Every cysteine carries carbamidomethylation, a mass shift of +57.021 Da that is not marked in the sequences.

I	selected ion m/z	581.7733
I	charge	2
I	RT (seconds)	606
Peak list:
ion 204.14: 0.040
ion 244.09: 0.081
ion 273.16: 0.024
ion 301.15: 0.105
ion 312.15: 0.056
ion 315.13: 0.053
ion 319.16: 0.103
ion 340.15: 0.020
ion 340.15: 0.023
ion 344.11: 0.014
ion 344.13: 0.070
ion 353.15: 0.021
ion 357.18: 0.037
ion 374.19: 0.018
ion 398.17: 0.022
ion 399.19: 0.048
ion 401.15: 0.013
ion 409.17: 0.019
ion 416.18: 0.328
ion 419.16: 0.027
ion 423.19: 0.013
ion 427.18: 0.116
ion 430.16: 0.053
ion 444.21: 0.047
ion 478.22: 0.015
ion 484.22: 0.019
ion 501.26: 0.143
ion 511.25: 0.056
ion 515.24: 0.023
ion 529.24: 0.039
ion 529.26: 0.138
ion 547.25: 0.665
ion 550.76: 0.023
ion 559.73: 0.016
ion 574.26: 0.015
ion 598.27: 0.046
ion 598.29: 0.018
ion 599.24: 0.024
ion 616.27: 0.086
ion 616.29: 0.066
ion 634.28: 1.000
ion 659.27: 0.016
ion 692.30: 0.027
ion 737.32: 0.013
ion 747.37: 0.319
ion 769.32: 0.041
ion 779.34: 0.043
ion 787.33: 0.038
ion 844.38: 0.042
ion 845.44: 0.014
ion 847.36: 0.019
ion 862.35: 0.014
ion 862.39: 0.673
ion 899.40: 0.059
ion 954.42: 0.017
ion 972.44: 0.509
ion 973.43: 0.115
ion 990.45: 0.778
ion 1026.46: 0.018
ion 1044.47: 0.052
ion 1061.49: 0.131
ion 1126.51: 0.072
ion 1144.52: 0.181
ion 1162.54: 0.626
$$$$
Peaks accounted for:
  204.14 y2 +GK
  319.16 y3 +D
  547.25 y5 +PM
  634.28 y6 +S
  747.37 y7 +I
  374.19 y7++
  862.39 y8 +D
  990.45 y9 +Q
  1061.49 y10 +A
  301.15 b3 +TAQ
  416.18 b4 +D
  529.26 b5 +I
  616.29 b6 +S
  844.38 b8 +PM
  529.24 y5-H2O
  616.27 y6-H2O
  423.19 y8-NH3++
  972.44 y9-H2O
  973.43 y9-NH3
  1044.47 y10-NH3
  398.17 b4-H2O
  511.25 b5-H2O
  598.29 b6-H2O
  273.16 a3
  501.26 a5
  1162.54 p
  244.09 internal QD
  315.13 internal AQD
  344.13 internal PMD
  357.18 internal QDI
  401.15 internal PMDG
  444.21 internal QDIS
First choice: TAQDISPMDGK (confidence 0.99)
Modifications: none; Elemental formula: C47H79N13O19S; Theoretical neutral mass: 1161.5336 Da; Precursor error: -1.3 ppm; Backbone bonds with an ion: 8 of 10; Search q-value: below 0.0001; Source protein: Cysteine--tRNA ligase (cysS, B2UQX2); Residues: 11-21; Protein's organism: Akkermansia muciniphila; Measured neutral mass: 1161.532 Da

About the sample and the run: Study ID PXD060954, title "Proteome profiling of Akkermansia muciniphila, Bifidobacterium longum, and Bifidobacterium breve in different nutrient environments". Derived from Akkermansia muciniphila ATCC BAA-835. The protease here was trypsin. The mass spectrometer was timsTOF Pro.